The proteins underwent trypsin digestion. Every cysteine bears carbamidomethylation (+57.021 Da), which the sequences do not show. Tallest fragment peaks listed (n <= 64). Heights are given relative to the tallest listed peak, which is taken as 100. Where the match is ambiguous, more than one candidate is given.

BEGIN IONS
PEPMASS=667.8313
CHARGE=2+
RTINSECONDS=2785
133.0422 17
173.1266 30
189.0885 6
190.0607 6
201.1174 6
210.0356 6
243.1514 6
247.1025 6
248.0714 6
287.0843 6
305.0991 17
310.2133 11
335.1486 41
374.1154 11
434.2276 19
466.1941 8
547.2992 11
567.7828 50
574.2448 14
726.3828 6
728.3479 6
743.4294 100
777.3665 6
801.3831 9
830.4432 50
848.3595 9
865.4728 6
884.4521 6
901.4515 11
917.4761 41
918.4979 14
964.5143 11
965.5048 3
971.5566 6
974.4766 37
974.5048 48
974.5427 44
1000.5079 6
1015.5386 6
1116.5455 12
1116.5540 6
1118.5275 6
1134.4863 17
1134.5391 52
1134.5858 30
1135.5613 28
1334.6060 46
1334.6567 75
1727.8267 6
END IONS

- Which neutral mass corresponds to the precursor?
  Mass (neutral) 1333.648 Da, computed as (m/z − 1.00728) × 2.

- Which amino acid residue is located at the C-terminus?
  Arginine (R).

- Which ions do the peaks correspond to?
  [(133.0422, "imm C(cam)"), (173.1266, "a2"), (310.2133, "internal PVL"), (335.1486, "y2"), (547.2992, "y4"), (567.7828, "y10 2+"), (726.3828, "y6-NH3"), (743.4294, "y6"), (830.4432, "y7"), (901.4515, "b9"), (917.4761, "y8"), (974.5048, "y9"), (1000.5079, "b10"), (1116.5455, "y10-H2O"), (1134.5391, "y10"), (1334.6567, "p")]

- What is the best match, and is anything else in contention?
  TVCGSSPVLVCR
Confidence: 0.99

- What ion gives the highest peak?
  The ion at m/z 743.4294 is y6, corresponding to the last 6 residues (PVLVCR), charge 1+.